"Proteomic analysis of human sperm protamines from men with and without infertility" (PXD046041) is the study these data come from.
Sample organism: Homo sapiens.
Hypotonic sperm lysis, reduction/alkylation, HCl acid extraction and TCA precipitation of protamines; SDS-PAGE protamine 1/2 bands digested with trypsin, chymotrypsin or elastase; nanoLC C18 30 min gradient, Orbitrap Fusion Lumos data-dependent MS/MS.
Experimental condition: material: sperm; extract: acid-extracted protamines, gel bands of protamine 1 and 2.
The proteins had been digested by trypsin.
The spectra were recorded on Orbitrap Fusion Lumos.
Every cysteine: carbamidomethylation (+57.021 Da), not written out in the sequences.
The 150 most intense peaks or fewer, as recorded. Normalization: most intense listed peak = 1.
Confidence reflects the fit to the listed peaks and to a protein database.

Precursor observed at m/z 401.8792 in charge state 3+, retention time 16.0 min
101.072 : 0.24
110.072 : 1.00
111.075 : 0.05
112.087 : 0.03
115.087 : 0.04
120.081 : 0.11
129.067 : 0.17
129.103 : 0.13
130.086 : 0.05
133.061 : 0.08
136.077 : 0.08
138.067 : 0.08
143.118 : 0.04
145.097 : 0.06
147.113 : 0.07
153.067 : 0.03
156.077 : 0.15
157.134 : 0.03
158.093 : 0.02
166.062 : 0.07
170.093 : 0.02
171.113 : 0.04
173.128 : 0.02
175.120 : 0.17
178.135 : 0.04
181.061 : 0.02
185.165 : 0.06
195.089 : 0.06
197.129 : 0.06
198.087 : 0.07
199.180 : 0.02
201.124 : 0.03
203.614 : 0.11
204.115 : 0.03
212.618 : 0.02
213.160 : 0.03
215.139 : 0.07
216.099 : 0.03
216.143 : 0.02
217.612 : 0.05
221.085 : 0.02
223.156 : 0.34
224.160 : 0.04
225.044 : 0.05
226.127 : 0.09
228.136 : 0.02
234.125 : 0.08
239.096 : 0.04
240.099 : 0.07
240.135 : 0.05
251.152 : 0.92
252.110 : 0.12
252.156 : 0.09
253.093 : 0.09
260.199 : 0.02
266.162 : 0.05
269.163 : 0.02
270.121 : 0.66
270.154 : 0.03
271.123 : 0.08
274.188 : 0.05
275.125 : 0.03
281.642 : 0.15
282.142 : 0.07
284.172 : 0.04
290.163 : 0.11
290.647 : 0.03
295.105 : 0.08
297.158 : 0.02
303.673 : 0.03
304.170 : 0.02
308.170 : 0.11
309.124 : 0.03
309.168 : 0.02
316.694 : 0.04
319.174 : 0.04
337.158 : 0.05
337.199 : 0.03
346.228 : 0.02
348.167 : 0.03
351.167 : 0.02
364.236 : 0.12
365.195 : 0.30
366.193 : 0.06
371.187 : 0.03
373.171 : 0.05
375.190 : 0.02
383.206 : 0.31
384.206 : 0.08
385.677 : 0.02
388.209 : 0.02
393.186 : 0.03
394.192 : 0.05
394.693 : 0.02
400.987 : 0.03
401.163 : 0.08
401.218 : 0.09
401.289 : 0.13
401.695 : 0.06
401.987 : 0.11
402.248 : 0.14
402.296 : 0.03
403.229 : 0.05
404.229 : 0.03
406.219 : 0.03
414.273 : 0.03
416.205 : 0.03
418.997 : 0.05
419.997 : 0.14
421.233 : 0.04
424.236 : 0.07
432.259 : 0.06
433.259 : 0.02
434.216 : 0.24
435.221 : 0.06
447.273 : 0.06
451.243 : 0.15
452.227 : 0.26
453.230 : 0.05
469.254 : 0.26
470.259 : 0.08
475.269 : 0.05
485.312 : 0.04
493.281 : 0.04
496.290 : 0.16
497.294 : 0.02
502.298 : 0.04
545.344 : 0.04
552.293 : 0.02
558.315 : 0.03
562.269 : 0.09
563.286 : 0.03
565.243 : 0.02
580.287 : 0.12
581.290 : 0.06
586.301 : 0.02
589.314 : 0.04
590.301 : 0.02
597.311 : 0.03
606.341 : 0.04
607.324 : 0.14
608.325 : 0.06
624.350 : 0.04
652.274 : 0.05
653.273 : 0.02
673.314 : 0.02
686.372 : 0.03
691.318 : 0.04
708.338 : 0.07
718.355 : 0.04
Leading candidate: HLGGSQQLLHN
ID confidence: 99%
Close rivals: none found
PTMs: none | Matched intensity: 54% | Source protein: Semenogelin-1 (SEMG1, P04279) | Position in protein: 99-109 | Organism: Homo sapiens
Assignments: imm H (110.072) | b2 (251.152) | y2 (270.121) | a2 (223.156) | y3 (383.206) | b4 (365.195) | b5 (452.227) | b5-H2O (434.216) | imm Q (101.072) | y4 (496.290) | b6-H2O++ (281.642) | y5-NH3 (607.324) | b6 (580.287) | y2-H2O (252.110) | int(LLH) (364.236) | b3 (308.170) | b3-H2O (290.163) | y2-NH3 (253.093) | b2 13C (252.156) | y2 13C (271.123) | y1 (133.061) | y3 13C (384.206) | a5 (424.236) | b6-H2O++ 13C (282.142) | int(SQ-H2O) (198.087) | y5-NH3 13C (608.325) | b6 13C (581.290) | b5-H2O 13C (435.221) | y4-NH3++ (240.135) | b5 13C (453.230) | imm H 13C (111.075) | b5-H2O++ (217.612) | b7-NH3 (691.318) | a2 13C (224.160) | y5 (624.350) | int(LG) (171.113) | int(LG-CO) (143.118) | b6++ (290.647) | int(SQ) (216.099) | a4 (337.199) | a6 (552.293) | y4 13C (497.294) | int(LGG) (228.136)